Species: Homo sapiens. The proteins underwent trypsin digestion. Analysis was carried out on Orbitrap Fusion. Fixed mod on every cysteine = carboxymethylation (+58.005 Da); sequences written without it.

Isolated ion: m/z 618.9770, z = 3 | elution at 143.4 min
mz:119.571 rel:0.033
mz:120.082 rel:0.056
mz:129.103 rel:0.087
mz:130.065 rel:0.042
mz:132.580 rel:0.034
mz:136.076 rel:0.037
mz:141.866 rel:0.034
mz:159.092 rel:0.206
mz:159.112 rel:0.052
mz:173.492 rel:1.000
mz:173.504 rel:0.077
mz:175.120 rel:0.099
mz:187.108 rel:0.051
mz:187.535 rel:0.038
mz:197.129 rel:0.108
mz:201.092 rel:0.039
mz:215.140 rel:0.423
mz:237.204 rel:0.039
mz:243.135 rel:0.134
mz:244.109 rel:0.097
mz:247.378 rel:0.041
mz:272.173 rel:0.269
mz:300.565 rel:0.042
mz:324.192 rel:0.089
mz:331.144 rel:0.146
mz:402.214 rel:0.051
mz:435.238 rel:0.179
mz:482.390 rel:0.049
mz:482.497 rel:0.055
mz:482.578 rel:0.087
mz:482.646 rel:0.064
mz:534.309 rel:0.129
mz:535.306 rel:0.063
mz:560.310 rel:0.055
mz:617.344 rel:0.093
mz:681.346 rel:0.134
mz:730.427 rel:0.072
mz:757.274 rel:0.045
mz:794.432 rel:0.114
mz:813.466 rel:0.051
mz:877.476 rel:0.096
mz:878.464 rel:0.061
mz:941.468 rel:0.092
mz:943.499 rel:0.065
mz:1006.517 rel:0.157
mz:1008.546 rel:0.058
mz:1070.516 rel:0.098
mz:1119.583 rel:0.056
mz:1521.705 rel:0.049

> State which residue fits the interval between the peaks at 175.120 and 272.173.
Difference 97.053, in line with proline (P) (residue mass 97.053).

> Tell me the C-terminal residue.
The residue is arginine (R).

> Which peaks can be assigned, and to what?
215.140 a2; 272.173 y2; 159.092 W immonium; 435.238 y3; 1006.517 y8-CH4SO; 331.144 int. SGW; 681.346 y5; 243.135 b2; 534.309 y4; 794.432 y6; 175.120 y1; 1070.516 y8; 617.344 y5-CH4SO; 941.468 y7; 324.192 b3-H2O; 730.427 y6-CH4SO; 136.076 Y immonium

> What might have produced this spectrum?
EIVSGWLEM(ox)LM(ox)VYPR, firm

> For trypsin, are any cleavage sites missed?
Zero missed sites.